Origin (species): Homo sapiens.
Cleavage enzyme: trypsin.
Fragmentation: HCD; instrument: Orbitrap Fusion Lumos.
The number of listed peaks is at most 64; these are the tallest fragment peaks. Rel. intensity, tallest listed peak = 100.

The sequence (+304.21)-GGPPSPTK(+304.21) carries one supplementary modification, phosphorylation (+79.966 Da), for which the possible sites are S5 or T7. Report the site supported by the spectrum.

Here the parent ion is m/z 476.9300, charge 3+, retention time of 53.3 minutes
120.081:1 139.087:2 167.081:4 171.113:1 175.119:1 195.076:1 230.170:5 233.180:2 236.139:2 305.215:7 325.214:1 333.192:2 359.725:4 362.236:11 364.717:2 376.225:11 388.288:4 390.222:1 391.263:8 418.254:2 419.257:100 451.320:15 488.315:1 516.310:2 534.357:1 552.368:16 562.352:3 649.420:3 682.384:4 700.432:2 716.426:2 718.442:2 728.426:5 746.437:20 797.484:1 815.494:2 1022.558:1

So it is S5: (+304.21)-GGPPS(+79.97)PTK(+304.21). Modification at S5 explains y3++ at 325.214, y2 at 552.368 and y3 at 649.420; modification at T7 does not.

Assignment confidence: 0.99
Ions assigned:
ion	m/z
whole tag	305.215
y3++	325.214
y4-H3PO4++	359.725
b1	362.236
a2	391.263
b2	419.257
y1	451.320
a3	488.315
b3	516.310
y2-H2O	534.357
y2	552.368
y3	649.420
b5-H3PO4	682.384
y4-H3PO4	718.442
y5-H3PO4	815.494